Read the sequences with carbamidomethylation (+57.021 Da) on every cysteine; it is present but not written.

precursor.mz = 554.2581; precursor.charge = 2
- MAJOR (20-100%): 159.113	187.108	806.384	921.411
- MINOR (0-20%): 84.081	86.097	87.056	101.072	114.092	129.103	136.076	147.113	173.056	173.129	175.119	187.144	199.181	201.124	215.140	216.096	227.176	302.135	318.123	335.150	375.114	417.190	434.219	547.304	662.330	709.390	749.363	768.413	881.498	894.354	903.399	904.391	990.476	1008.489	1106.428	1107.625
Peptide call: SVDGSDLVCR (prob. 99%)
Elemental formula: C43H74N14O18S
Precursor mass error: -0.9 ppm
Matched intensity: 79%
Bonds covered: 8 of 9
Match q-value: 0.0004
Protein match: Pyruvate carboxylase (SMACR_05967, A0A8S8ZUM7)
Position in protein: 1137-1146
Measured neutral mass: 1106.502 Da
Peptide ends: one end was not made by the enzyme
What each peak is:
86.097	L/I immonium
159.113	a2
173.056	int DG
175.119	y1
187.108	b2
302.135	b3
318.123	y2-NH3
335.150	y2
375.114	int DGSD
417.190	y3-NH3
434.219	y3
547.304	y4
662.330	y5
749.363	y6
806.384	y7
903.399	y8-H2O
904.391	y8-NH3
921.411	y8

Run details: Sample from Sordaria macrospora. Conditions of this sample: material: mycelium; medium: Sordaria Westergaard's medium with 50 nM biotin and 40 mg/L arginine; time: 4 days growth; treatment: biotin boost 10 µM, 30 min; extract: biotin affinity purification (Strep-Tactin). Protein digestion was performed with trypsin. The instrument used was Q Exactive HF. The software merged each recognised isotope cluster into one peak at charge 1.